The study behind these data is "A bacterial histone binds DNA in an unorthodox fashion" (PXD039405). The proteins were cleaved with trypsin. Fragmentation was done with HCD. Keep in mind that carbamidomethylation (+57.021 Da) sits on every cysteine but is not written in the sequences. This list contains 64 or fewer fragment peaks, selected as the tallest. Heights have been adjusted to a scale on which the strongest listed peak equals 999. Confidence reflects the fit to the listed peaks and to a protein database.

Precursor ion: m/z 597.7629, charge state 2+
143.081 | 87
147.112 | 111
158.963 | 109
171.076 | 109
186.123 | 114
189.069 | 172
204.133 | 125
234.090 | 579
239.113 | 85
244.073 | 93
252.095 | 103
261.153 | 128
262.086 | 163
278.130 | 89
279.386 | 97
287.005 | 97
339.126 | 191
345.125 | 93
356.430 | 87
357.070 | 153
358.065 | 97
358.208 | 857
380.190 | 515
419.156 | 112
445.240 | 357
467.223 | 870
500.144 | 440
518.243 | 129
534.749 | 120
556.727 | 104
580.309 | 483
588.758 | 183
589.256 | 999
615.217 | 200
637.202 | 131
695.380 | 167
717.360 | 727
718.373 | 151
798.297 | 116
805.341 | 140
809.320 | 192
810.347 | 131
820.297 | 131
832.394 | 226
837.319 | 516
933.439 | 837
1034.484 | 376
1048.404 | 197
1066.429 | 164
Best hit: CTTDHISPGGK + a sodium ion in place of a proton (+21.982 Da) (site open)
Estimated confidence: 90%
Precursor neutral mass: 1193.511 Da
Assigned peaks:
147.11,y(1)
186.12,y(2)-H2O
204.13,y(2)
234.09,a(2)
244.07,b(2)-H2O
261.15,y(3)
262.09,b(2)
345.13,b(3)-H2O
358.21,y(4)
419.16,b(7)++
445.24,y(5)
467.22,y(9)++
500.14,b(4)
588.76,precursor-H2O++
589.26,precursor-NH3++
637.20,b(5)
695.38,y(7)
809.32,a(7)
832.39,y(8)
837.32,b(7)
933.44,y(9)
1034.48,y(10)
1048.40,b(10)